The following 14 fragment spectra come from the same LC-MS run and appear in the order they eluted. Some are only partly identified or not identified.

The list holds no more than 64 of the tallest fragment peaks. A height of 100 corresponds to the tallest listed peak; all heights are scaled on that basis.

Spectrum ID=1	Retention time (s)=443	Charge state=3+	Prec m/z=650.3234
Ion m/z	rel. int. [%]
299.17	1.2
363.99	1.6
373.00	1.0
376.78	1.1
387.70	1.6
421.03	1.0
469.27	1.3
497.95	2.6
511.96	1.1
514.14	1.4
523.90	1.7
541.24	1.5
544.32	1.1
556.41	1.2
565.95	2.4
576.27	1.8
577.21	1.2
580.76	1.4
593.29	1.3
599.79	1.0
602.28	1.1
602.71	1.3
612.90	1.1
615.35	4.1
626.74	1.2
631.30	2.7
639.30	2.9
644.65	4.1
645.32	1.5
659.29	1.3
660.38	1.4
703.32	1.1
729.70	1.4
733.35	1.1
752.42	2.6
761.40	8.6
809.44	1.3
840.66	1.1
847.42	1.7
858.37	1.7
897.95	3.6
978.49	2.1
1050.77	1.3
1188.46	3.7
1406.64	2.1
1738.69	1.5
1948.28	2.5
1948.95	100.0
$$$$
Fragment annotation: 544.32 -> y6, 615.35 -> y7 +A, 752.42 -> y8 +H, 809.44 -> y9 +G, 469.27 -> y10^2 +K, 761.40 -> y16^2, 847.42 -> y18^2 +GD, 897.95 -> y19^2 +T, 703.32 -> b15^2, 659.29 -> b14-NH3^2, 644.65 -> p-NH3^3, 1948.95 -> p
Possible peptides:
* GPTGDP(ox)GKNGDKGHAGLAGAR (confidence 0.35)
* anything else (confidence 0.65)

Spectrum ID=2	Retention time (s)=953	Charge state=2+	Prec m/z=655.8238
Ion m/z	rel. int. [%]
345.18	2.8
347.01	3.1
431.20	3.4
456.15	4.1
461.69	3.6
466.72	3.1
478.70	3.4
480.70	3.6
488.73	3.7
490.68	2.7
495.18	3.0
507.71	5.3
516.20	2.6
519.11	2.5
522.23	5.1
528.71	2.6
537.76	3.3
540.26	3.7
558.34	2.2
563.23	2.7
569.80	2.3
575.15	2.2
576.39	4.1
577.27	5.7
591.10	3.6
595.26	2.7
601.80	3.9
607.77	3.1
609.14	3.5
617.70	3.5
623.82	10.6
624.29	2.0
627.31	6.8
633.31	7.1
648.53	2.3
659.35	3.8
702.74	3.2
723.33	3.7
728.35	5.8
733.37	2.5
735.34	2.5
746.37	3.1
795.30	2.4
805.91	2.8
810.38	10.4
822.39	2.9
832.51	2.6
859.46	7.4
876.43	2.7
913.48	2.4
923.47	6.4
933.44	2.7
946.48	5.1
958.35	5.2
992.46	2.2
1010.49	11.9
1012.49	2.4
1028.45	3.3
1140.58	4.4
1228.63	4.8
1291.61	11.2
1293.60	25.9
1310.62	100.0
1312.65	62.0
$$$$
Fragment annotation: 723.33 -> y7, 810.38 -> y8 +S, 923.47 -> y9 +I, 1010.49 -> y10 +S, 569.80 -> y11^2 +K, 627.31 -> y12^2 +N(deam), 735.34 -> b7, 992.46 -> b10 +SVA, 659.35 -> y7-CH4SO, 746.37 -> y8-CH4SO, 859.46 -> y9-CH4SO, 623.82 -> p-CH4SO^2
Possible peptides:
* GN(deam)KSISM(ox)SVAGSR (confidence 0.85)
* anything else (confidence 0.15)
Share of listed intensity explained: 16% | Cleavages seen: 8 of 12

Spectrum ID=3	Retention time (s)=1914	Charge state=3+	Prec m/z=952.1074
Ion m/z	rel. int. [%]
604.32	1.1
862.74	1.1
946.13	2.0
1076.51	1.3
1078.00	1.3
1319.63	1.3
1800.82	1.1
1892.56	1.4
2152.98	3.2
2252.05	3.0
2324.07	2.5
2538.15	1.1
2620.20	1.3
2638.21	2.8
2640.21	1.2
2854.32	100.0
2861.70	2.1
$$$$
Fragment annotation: 1076.51 -> y20^2, 2638.21 -> y25, 1319.63 -> y25^2, 2620.20 -> y25-H2O
Possible peptides:
* SQTSQAVTGGHTQIQAGSHTETVEQDR selected as M+1 (confidence 0.20)
* SQ(deam)TSQAVTGGHTQIQAGSHTETVEQDR (confidence 0.15)
* anything else (confidence 0.65)

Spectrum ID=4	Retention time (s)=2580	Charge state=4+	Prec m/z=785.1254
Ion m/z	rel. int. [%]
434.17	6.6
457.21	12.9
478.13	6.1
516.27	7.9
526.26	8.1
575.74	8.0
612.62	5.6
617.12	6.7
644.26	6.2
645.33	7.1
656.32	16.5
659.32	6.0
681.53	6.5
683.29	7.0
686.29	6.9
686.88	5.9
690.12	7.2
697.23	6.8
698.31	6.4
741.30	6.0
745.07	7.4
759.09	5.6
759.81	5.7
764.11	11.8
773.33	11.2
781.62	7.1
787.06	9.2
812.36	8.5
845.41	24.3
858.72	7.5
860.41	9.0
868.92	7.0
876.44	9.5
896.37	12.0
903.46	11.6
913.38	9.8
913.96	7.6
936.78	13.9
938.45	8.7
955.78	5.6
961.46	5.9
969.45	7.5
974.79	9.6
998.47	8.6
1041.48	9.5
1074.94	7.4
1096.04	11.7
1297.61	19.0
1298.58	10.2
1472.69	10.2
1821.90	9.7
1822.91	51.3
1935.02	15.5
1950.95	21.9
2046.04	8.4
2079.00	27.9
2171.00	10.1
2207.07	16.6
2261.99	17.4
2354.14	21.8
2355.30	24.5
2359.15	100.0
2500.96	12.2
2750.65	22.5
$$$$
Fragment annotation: 845.41 -> y7, 876.44 -> y15^2, 1822.91 -> y16 +A, 1950.95 -> y17 +Q, 2079.00 -> y18 +Q, 2207.07 -> y19 +Q, 1297.61 -> y23^2, 936.78 -> y25^3 +TI, 974.79 -> y26^3 +N, 773.33 -> b7, 526.26 -> b5-H2O, 812.36 -> b8-H2O, 913.38 -> b9-H2O, 1041.48 -> b10-H2O, 1298.58 -> b12-NH3
Possible peptides:
* NTNTINN(deam)GTQQQAQSM(ox)TTTIKPGDDWKK (confidence 0.65)
* NTNTIN(deam)NGTQQQAQSM(ox)TTTIKPGDDWKK (confidence 0.10)
* anything else (confidence 0.25)

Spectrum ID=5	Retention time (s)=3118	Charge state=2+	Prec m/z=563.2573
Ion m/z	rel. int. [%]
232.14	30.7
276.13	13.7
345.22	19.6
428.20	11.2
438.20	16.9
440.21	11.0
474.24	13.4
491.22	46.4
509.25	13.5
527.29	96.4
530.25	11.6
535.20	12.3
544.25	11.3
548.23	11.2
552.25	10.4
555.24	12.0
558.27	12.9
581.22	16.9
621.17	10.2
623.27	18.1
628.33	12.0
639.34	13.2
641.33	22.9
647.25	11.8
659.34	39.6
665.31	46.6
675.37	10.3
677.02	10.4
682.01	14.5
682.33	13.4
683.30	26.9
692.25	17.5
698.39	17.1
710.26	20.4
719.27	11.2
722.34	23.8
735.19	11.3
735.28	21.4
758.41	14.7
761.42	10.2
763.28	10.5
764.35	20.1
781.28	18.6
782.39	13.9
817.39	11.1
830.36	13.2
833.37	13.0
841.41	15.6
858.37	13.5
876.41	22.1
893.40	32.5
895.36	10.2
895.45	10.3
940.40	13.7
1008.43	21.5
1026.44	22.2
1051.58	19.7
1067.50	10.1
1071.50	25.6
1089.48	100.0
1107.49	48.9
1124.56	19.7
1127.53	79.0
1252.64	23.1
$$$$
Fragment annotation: 232.14 -> y2 +GR, 345.22 -> y3 +L, 659.34 -> y7, 758.41 -> y8 +V, 1026.44 -> y10 +D(al)E, 581.22 -> b6, 710.26 -> b7 +E, 527.29 -> y5-H2O, 641.33 -> y7-H2O, 1008.43 -> y10-H2O, 692.25 -> b7-H2O, 763.28 -> b8-H2O
Possible peptides:
* VDEVGGEALGR, carrying an aluminium ion in place of three protons (+23.958 Da) at an undetermined site (confidence 0.90)

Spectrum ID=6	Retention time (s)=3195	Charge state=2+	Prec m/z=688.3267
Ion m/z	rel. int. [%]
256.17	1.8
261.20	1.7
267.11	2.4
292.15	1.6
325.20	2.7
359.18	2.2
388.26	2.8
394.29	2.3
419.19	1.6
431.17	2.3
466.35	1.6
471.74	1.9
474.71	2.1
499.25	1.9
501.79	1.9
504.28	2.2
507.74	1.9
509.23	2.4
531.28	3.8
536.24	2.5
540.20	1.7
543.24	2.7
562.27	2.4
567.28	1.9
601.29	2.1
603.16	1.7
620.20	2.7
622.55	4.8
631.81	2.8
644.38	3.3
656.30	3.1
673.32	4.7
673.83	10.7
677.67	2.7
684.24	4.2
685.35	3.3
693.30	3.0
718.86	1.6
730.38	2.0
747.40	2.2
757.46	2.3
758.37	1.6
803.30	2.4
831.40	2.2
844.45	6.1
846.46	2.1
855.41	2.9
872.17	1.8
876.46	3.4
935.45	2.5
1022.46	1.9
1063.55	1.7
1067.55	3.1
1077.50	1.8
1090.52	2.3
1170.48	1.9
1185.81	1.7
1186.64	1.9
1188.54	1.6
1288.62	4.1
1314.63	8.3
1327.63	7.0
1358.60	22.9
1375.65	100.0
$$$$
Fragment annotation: 644.38 -> y5, 757.46 -> y6 +L, 499.25 -> y8^2 +SE(al), 1288.62 -> y10 +YQ, 1375.65 -> p
Possible peptides:
* SYQSELEALRR + an aluminium ion in place of three protons (+23.958 Da) (site open) (confidence 0.40)
* anything else (confidence 0.60)

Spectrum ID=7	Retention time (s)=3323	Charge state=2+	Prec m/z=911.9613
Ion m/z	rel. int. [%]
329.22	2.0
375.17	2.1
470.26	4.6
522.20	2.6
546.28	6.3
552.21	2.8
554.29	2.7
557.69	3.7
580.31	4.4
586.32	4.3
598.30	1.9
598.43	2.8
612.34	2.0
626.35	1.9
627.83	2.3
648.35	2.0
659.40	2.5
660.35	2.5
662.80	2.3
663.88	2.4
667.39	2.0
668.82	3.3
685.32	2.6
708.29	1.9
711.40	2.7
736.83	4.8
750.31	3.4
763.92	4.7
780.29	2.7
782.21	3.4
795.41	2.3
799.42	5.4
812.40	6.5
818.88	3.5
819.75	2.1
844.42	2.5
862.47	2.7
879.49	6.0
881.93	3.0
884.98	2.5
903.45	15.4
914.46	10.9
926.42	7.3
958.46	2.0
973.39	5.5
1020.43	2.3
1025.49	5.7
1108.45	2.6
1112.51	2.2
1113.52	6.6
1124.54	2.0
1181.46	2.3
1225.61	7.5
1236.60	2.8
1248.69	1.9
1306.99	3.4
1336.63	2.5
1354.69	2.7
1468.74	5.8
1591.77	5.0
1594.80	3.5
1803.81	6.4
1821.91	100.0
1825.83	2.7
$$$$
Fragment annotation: 546.28 -> y5, 926.42 -> y8 +DQH, 1025.49 -> y9 +V, 1225.61 -> y11 +IS, 1594.80 -> y14 +QLQ, 470.26 -> b4, 711.40 -> b6 +QI, 1336.63 -> y12-NH3, 668.82 -> y12-NH3^2, 879.49 -> b8-H2O, 903.45 -> p-NH3^2
Possible peptides:
* VQ(deam)QLQISVDQHGDNLK (confidence 0.80)
* VQQ(deam)LQISVDQHGDNLK (confidence 0.10)
* anything else (confidence 0.10)

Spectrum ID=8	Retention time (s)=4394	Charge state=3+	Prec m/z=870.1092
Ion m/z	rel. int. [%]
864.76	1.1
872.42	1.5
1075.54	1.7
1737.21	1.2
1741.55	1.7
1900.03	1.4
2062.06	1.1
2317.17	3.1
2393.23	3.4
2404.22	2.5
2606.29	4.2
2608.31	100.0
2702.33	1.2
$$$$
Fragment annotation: 2393.23 -> y23, 2062.06 -> b20, 2317.17 -> b23 +SPA, 2404.22 -> b24 +S, 2608.31 -> p
Possible peptides:
* SQGLSGDKTSGFRPIAKPAYSPASW (confidence 0.55)
* anything else (confidence 0.45)

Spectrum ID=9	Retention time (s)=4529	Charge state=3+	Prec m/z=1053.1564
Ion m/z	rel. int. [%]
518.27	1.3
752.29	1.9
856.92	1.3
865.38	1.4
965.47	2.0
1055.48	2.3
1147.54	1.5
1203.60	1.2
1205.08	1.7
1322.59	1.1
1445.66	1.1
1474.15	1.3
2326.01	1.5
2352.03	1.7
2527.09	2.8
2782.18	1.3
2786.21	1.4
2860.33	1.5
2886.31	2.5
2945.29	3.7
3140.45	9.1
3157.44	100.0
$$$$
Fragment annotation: 2326.01 -> y22, 2527.09 -> y24 +NS, 2945.29 -> y28, 518.27 -> b5, 2886.31 -> b28, 3157.44 -> p
Possible peptides:
* VLSAM(ox)INSNDDNGVLAGNW(kyn)SGTYTGGRDPR (confidence 0.25)
* anything else (confidence 0.75)

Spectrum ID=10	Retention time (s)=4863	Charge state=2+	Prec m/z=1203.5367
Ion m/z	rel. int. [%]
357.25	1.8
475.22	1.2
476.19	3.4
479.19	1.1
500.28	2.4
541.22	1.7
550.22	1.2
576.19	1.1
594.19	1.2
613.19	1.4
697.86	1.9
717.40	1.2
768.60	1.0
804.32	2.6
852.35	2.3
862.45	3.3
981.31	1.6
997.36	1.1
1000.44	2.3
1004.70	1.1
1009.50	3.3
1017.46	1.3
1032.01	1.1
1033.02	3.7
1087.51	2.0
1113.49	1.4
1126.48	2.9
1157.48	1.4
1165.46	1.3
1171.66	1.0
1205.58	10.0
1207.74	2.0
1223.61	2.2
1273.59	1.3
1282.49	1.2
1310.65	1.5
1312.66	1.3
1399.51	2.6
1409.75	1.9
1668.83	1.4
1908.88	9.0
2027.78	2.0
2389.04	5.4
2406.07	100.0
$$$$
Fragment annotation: 357.25 -> y3 +PIK, 862.45 -> y8, 1009.50 -> y9 +F, 1223.61 -> y11 +DV, 1310.65 -> y12 +S, 476.19 -> b4, 997.36 -> b8, 1205.58 -> y11-H2O, 804.32 -> b7-CH4SO, 1165.46 -> b10-H2O, 2406.07 -> p
Possible peptides:
* M(ox)QEAM(diox)TQEVSDVFSDTTTPIK (confidence 0.40)
* anything else (confidence 0.60)

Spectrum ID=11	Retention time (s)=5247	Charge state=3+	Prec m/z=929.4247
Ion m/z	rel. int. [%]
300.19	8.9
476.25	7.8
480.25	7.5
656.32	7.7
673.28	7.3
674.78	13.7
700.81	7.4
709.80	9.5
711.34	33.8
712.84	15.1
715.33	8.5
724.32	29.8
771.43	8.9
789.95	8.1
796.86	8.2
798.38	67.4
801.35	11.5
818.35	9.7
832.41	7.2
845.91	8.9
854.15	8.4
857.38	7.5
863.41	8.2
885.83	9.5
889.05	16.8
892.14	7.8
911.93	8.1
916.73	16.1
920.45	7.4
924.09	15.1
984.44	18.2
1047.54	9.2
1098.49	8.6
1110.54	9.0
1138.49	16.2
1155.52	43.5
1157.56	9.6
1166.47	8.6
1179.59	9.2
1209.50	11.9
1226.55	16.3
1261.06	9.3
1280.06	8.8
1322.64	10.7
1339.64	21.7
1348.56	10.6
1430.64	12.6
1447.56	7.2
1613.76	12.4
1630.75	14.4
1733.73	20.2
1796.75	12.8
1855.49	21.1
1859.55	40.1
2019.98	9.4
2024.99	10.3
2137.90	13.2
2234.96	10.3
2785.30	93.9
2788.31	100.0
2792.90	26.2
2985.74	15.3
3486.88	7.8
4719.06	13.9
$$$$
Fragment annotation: 711.34 -> y7, 798.38 -> y8 +S, 984.44 -> y9 +W, 1098.49 -> y10 +N, 1155.52 -> y11 +G, 1226.55 -> y12 +A, 1339.64 -> y13 +L, 863.41 -> y17^2, 300.19 -> b3 +VLS, 832.41 -> b8, 1348.56 -> b13, 1138.49 -> y11-NH3, 1209.50 -> y12-NH3, 796.86 -> y16-H2O^2, 2137.90 -> y21-H2O, 1430.64 -> b14-NH3, 1613.76 -> b16-H2O
Possible peptides:
* VLSAM(ox)INSNDDN(deam)GVLAGNWSGTYTGGR (confidence 0.55)
* VLSAM(ox)INSN(deam)DDNGVLAGNWSGTYTGGR (confidence 0.20)
* VLSAM(ox)IN(deam)SNDDNGVLAGNWSGTYTGGR (confidence 0.05)
* anything else (confidence 0.20)

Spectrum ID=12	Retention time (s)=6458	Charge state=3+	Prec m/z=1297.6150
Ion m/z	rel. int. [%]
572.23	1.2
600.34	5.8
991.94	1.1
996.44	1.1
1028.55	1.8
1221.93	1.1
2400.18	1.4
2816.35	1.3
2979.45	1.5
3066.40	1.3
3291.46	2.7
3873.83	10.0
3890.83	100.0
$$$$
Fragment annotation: 600.34 -> y5, 1028.55 -> y9, 572.23 -> b5
Possible peptides:
* DNENVVNEYSSELEKHQLYIDE(me)TVNSNIPTNLR (confidence 0.05)
* DNENVVNEYSSE(me)LEKHQLYIDETVNSNIPTNLR (confidence 0.05)
* DNENVVNE(me)YSSELEKHQLYIDETVNSNIPTNLR (confidence 0.05)
* DNENVVNEYSSELE(me)KHQLYIDETVNSNIPTNLR (confidence 0.05)
* anything else (confidence 0.80)

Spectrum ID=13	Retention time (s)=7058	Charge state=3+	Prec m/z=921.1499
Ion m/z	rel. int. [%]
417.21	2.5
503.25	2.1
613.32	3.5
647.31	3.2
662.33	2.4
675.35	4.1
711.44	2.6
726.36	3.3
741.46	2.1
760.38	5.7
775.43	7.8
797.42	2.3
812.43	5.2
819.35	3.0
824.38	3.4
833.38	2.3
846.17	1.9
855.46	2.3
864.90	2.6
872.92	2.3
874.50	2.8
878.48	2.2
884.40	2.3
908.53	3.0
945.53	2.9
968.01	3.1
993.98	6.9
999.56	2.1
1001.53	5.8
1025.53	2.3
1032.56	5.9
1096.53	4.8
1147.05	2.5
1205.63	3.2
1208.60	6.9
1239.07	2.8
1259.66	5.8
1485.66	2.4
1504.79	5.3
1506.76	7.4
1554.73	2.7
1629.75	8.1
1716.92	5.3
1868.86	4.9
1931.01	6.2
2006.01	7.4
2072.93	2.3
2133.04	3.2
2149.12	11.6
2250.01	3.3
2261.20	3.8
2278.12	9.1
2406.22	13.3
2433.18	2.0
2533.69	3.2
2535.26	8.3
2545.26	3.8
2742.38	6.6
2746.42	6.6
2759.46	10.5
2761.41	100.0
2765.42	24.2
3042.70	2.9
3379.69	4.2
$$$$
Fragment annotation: 999.56 -> y9, 1504.79 -> y13, 1716.92 -> y15 +IV, 1001.53 -> y18^2 +ADV, 2149.12 -> y19 +F, 2406.22 -> y21 +QE, 2535.26 -> y22 +E, 613.32 -> b5, 760.38 -> b6 +F, 1931.01 -> b17
Possible peptides:
* LLEQEFADVIVK(fo)PHDPATVDEVLR (confidence 0.35)
* anything else (confidence 0.65)

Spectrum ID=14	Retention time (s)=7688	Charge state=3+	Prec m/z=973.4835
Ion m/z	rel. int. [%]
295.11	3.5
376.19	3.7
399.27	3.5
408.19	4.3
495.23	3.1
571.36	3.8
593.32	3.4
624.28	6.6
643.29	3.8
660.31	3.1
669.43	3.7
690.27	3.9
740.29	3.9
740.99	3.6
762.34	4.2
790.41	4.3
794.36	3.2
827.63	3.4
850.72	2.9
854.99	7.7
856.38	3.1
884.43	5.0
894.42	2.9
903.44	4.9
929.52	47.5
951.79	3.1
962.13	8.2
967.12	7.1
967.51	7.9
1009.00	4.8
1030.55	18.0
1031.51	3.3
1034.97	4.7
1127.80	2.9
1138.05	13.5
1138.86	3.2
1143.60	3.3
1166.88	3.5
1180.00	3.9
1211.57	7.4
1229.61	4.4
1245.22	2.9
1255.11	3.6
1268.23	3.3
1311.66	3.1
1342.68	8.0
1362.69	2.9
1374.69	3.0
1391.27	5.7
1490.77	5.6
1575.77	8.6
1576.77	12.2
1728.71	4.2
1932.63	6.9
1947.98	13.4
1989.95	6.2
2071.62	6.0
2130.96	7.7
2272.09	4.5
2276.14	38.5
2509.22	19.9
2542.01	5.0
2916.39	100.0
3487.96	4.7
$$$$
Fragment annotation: 571.36 -> y5, 929.52 -> y8 +PFN, 1030.55 -> y9 +T, 1374.69 -> y12 +GTW, 1576.77 -> y14 +SN(deam), 1009.00 -> y18^2, 660.31 -> b7, 1229.61 -> b12, 1342.68 -> b13 +L, 1989.95 -> b19, 884.43 -> b9-H2O, 1211.57 -> b12-H2O
Possible peptides:
* SGVISDTELQQALSN(deam)GTWTPFNPVTVR (confidence 0.85)
* anything else (confidence 0.15)
Share of listed intensity explained: 24% | Cleavages seen: 8 of 26

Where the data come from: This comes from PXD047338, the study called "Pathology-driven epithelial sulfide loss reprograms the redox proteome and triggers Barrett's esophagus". Sample organism: Homo sapiens. Conditions of this sample: material: esophageal biopsy. The digesting enzyme was trypsin. Instrument used: timsTOF Pro 2.